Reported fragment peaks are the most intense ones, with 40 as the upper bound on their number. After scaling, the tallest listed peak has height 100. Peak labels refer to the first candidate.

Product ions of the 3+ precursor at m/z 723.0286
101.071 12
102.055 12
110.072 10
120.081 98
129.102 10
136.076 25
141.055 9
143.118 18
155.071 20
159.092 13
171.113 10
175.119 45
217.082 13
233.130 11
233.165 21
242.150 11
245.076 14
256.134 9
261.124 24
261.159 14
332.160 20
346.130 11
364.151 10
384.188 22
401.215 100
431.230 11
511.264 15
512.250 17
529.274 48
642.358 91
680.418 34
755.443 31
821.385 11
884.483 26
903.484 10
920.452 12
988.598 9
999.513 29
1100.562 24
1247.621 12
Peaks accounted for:
ion	m/z
imm(Q)	101.071
imm(E)	102.055
imm(F)	120.081
imm(Y)	136.076
internal-AV-CO	143.118
internal-AV	171.113
y1	175.119
internal-TD	217.082
internal-PY-CO	233.130
a2	233.165
internal-LQ	242.150
internal-DE	245.076
y4-H2O 2+	256.134
internal-PY	261.124
b2	261.159
internal-PYA	332.160
internal-FTD	364.151
y3-NH3	384.188
y3	401.215
internal-PYAV	431.230
y4-H2O	511.264
y4-NH3	512.250
y4	529.274
y5	642.358
y6	755.443
b7	821.385
y7	884.483
b8	920.452
y8	999.513
y9	1100.562
y10	1247.621
Possible identities:
1) IFDNPYAVFTDEILQPER, 99%
Elemental formula: C100H147N23O31
Share of listed intensity explained: 87%
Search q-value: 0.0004
Observed mass: 2166.064 Da

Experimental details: The sample under study is from Methylomonas sp. The study asks why a single-point mutation (L219M) in alanyl-tRNA synthetase raises lactate tolerance in the methanotroph Methylomonas sp. DH-1. Whole-cell proteomes of strains carrying wild-type AlaRS or AlaRS L219M were compared under normal growth and lactate stress. The peptides come from proteins digested with trypsin. MS instrument: Q Exactive Plus | fragmentation: HCD.